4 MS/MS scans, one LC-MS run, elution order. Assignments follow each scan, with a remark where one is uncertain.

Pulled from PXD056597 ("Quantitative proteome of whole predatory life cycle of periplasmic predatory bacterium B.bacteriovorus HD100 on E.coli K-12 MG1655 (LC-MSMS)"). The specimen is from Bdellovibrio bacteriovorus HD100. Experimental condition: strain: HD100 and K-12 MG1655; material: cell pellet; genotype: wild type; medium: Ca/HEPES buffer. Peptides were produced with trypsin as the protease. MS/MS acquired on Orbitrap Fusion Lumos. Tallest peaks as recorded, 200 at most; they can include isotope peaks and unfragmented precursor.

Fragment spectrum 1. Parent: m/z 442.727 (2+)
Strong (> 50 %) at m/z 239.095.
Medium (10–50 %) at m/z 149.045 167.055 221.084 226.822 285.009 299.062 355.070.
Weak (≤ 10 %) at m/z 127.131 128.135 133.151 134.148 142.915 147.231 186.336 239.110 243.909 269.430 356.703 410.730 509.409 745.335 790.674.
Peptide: not identified

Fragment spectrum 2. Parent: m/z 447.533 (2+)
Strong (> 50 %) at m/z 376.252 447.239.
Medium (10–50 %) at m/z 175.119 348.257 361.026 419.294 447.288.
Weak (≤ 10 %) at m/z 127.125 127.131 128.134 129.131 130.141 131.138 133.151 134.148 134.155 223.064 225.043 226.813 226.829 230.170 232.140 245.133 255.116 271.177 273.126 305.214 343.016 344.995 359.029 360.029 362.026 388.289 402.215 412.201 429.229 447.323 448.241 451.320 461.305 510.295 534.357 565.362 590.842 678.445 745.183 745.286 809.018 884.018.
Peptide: no confident match

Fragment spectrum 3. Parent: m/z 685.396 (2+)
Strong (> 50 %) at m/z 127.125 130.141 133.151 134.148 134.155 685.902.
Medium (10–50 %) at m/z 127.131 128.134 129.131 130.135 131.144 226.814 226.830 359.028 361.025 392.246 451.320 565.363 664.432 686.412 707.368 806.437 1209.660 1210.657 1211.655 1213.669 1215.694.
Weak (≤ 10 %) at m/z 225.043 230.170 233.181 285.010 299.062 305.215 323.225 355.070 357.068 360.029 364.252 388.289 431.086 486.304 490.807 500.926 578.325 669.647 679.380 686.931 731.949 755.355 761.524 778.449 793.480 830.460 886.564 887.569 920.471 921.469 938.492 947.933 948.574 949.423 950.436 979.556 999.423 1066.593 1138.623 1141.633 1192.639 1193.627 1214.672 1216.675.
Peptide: unknown

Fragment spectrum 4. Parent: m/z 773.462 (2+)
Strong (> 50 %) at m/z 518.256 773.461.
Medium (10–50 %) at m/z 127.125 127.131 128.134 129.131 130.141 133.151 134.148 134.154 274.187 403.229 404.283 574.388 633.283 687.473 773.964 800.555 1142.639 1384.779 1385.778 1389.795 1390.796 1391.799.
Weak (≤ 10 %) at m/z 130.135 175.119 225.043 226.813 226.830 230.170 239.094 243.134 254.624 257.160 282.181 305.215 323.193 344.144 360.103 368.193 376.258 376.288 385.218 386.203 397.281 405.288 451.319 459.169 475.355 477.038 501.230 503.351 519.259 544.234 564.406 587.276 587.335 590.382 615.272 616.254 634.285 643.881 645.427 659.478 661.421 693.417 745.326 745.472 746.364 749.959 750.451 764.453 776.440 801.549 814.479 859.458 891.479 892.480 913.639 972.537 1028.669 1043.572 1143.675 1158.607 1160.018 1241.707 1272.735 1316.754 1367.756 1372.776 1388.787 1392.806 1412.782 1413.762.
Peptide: (tmtpro)-VVELLSETPVR, probability 40%
Peak annotations:
175.119	y1
274.187	y2
1043.572	y9
1142.639	y10
404.283	b1
503.351	b2
745.472	b4
1272.735	b9
257.160	y2-NH3
376.288	a1
475.355	a2
764.453	prec-H2O++
773.461	prec++
305.215	tag ion
127.125	reporter ion
127.131	reporter ion
128.134	reporter ion
129.131	reporter ion
130.135	reporter ion
130.141	reporter ion
133.151	reporter ion
134.148	reporter ion
134.154	reporter ion
405.288	b1 13C
773.964	prec++ 13C